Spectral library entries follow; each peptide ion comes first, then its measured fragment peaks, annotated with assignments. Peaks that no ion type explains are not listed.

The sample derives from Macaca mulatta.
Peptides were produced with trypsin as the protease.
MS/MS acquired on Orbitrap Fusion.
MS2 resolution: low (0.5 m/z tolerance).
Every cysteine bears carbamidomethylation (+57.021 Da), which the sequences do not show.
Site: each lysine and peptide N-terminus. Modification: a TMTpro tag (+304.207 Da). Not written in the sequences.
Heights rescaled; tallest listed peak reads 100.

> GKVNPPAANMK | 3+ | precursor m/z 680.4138
447.3 20 b3(2+)
451.4 21 y1
504.4 100 b4(2+)
516.8 73 y7(2+)
552.9 28 b5(2+)
582.4 9 y2
637.0 25 b7(2+)
672.5 27 b8(2+)
767.5 28 y4
935.6 21 y6
936.6 9 y6 isotope
1007.8 43 b4
1032.7 58 y7
1033.7 22 y7 isotope
1146.8 9 y8
Probability correct: 0.99